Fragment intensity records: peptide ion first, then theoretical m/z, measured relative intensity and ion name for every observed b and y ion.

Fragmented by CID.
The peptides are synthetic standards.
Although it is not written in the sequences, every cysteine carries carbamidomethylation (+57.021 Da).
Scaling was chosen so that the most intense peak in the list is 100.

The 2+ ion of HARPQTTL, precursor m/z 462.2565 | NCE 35
209.103	17	b2
233.150	9	y2
295.662	4	b5^2
334.197	2	y3
346.185	23	b6^2
358.208	1	y6^2
365.204	21	b3
396.709	100	b7^2
559.309	14	y5
590.316	10	b5
691.363	8	b6
715.410	26	y6
786.447	24	y7
792.411	4	b7

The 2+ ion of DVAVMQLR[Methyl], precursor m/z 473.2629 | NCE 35
189.135	6	y1
215.103	32	b2
286.140	34	b3
302.219	12	y2
330.697	1	y5^2
366.215	17	y6^2
385.208	59	b4
415.749	4	y7^2
430.277	20	y3
516.249	10	b5
561.318	100	y4
644.307	8	b6
660.386	37	y5
731.423	87	y6
757.391	8	b7

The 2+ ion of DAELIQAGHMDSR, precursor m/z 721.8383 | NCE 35
262.151	47	y2
316.114	26	b3
377.178	7	y3
429.198	38	b4
451.201	5	y8^2
468.233	1	b9^2
507.743	10	y9^2
508.218	23	y4
533.753	2	b10^2
542.282	17	b5
564.285	21	y10^2
591.266	15	b11^2
628.806	22	y11^2
634.782	5	b12^2
645.277	25	y5
664.325	28	y12^2
670.341	12	b6
702.299	77	y6
741.378	10	b7
773.336	65	y7
798.399	5	b8
901.394	100	y8
935.458	15	b9
1014.479	38	y9
1066.499	14	b10
1127.563	6	y10
1181.526	77	b11
1268.558	4	b12

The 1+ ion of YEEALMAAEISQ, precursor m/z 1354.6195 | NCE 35
606.277	2	b5
618.309	2	y6
737.317	4	b6
749.350	4	y7
808.355	11	b7
862.434	2	y8
879.392	18	b8
1008.434	70	b9
1121.518	100	b10
1208.550	36	b11

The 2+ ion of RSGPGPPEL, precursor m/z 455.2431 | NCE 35
132.102	5	y1
199.611	2	b4^2
244.140	18	b2
276.648	14	b6^2
301.162	22	b3
325.174	48	b7^2
358.197	40	y3
389.696	100	b8^2
398.215	5	b4
512.271	2	y5
552.289	36	b6
609.324	19	y6
649.342	2	b7
666.346	16	y7
778.384	62	b8

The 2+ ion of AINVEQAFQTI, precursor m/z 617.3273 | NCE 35
233.150	39	y2
299.171	22	b3
361.208	50	y3
398.240	44	b4
508.277	61	y4
527.282	61	b5
579.314	89	y5
655.341	72	b6
707.372	67	y6
726.378	72	b7
836.415	56	y7
873.446	100	b8
1001.505	61	b9
1102.553	22	b10